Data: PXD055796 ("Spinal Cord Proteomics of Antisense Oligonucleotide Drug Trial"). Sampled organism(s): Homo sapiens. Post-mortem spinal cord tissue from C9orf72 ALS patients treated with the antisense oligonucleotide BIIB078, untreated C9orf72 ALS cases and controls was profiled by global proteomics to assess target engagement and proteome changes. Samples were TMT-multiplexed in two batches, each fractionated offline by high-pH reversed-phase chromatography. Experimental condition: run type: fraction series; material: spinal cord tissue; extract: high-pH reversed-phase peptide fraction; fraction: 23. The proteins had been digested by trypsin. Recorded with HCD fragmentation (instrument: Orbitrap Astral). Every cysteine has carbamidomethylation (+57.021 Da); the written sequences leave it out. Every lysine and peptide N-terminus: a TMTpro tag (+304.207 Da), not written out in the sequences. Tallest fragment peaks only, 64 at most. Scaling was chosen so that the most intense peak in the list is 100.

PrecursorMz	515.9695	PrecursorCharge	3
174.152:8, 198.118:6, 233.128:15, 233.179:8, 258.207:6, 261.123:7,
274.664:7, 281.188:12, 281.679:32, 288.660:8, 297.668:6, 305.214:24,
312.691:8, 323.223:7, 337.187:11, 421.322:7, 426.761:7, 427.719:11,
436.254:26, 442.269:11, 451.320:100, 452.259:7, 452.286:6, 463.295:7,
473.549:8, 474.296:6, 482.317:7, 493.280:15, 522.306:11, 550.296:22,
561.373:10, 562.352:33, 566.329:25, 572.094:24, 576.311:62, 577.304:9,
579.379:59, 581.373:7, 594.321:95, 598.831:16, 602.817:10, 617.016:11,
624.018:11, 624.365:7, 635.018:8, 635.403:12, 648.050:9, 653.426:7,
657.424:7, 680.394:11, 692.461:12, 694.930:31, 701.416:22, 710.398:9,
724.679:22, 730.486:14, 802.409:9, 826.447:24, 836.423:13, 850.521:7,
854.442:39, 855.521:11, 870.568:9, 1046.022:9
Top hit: MGTPYLQK
Confidence: firm, 99%
Bond coverage: 7 of 7; Protein's organism: Homo sapiens; Order not shown by the fragments: none
Fragment assignments: y1 (451.32) | y2 (579.38) | y3 (692.46) | y4 (855.52) | b1 (436.25) | b2 (493.28) | b3 (594.32) | b5 (854.44) | y2-17 (562.35) | y2-17^2+ (281.68) | b3-18 (576.31) | b5-18 (836.42) | a3 (566.33) | a5 (826.45) | PY-28 internal (233.13) | PY internal (261.12) | cleaved tag (305.21)